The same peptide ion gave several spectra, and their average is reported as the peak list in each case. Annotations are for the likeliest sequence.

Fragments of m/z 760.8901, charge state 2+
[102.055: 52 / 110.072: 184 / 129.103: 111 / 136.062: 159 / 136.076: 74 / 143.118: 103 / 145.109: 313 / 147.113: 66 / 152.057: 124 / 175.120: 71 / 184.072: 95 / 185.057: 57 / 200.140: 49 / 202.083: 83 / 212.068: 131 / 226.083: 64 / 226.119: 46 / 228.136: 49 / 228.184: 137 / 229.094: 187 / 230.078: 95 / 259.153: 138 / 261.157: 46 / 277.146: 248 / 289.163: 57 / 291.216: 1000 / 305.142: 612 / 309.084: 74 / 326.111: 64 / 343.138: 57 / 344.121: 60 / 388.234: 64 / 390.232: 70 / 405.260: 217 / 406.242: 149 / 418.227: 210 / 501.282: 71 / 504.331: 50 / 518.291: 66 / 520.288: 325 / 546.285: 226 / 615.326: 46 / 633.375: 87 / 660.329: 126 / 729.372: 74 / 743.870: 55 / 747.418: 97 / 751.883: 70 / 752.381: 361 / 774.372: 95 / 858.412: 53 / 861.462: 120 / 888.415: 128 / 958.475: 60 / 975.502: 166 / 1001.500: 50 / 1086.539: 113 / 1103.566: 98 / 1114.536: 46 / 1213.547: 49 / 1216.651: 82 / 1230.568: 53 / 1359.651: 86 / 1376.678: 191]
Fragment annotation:
  291.216 y1
  406.242 y2
  520.288 y3
  633.375 y4
  747.418 y5
  861.462 y6
  975.502 y7
  1103.566 y8
  1216.651 y9
  305.142 b1
  418.227 b2
  546.285 b3
  660.329 b4
  774.372 b5
  888.415 b6
  1001.500 b7
  1230.568 b9
  388.234 y2-H2O
  958.475 y7-NH3
  1086.539 y8-NH3
  1213.547 b9-NH3
  277.146 a1
  390.232 a2
  518.291 a3
  751.883 p-H2O 2+
  752.381 p-NH3 2+
  200.140 int. NI-CO
  202.083 int. ND-CO
  228.136 int. NI
  229.094 int. NN
  230.078 int. ND
  343.138 int. NNN
  145.109 whole tag
Best hit: [iTRAQ4plex]-C[Carbamidomethyl]IQNNNINDK[iTRAQ4plex]
Estimated confidence: confident
Modified residues: an iTRAQ 4-plex tag on the N-terminus, carbamidomethylation on C1 and an iTRAQ 4-plex tag on K10 | Elemental formula: C56[13C]6H105N19[15N]2O21S | Calculated mass: 1519.7657 Da | Share of listed intensity explained: 66% | Cleavages seen: 9 of 9 | Residues the ladder does not order: none

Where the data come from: organism=Plasmodium falciparum. The experiment used HCD for fragmentation.